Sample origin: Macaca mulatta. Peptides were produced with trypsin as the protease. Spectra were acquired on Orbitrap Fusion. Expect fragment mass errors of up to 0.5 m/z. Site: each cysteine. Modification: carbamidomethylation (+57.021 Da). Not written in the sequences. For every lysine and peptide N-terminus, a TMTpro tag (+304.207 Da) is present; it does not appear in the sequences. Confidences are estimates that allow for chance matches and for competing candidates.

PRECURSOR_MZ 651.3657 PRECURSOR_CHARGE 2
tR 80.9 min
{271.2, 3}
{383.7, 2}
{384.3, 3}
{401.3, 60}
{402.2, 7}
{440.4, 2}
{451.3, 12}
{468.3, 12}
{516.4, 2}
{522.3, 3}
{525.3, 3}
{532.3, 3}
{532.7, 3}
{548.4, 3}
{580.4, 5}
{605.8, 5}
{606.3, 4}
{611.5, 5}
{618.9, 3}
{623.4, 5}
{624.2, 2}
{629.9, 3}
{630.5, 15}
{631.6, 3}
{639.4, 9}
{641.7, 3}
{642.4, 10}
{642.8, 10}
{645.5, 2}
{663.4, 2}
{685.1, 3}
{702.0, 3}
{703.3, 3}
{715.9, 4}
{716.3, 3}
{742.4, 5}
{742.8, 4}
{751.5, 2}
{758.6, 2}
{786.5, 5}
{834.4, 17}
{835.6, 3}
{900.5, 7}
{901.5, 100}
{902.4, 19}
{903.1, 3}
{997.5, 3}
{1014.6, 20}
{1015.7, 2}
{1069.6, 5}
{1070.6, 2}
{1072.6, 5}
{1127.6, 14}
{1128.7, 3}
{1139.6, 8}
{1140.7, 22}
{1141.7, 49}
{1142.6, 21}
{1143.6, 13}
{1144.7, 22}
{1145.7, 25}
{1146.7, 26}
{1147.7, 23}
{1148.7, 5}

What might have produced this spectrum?
- YGNFDILR (confidence 99%)

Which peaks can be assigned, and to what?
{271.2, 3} y2-NH3
{383.7, 2} ?
{384.3, 3} y3-NH3
{401.3, 60} y3
{402.2, 7} y3 M+1
{440.4, 2} a1
{451.3, 12} ?
{468.3, 12} b1
{516.4, 2} y4
{522.3, 3} ?
{525.3, 3} b2
{532.3, 3} ?
{532.7, 3} ?
{548.4, 3} ?
{580.4, 5} ?
{605.8, 5} ?
{606.3, 4} ?
{611.5, 5} ?
{618.9, 3} ?
{623.4, 5} ?
{624.2, 2} ?
{629.9, 3} ?
{630.5, 15} ?
{631.6, 3} ?
{639.4, 9} b3
{641.7, 3} ?
{642.4, 10} parent-H2O^2
{642.8, 10} ?
{645.5, 2} y5-H2O
{663.4, 2} y5
{685.1, 3} ?
{702.0, 3} ?
{703.3, 3} ?
{715.9, 4} ?
{716.3, 3} ?
{742.4, 5} ?
{742.8, 4} ?
{751.5, 2} ?
{758.6, 2} ?
{786.5, 5} b4
{834.4, 17} y7
{835.6, 3} y7 M+1
{900.5, 7} ?
{901.5, 100} b5
{902.4, 19} b5 M+1
{903.1, 3} ?
{997.5, 3} b6-NH3
{1014.6, 20} b6
{1015.7, 2} b6 M+1
{1069.6, 5} ?
{1070.6, 2} ?
{1072.6, 5} ?
{1127.6, 14} b7
{1128.7, 3} b7 M+1
{1139.6, 8} ?
{1140.7, 22} ?
{1141.7, 49} ?
{1142.6, 21} ?
{1143.6, 13} ?
{1144.7, 22} ?
{1145.7, 25} ?
{1146.7, 26} ?
{1147.7, 23} ?
{1148.7, 5} ?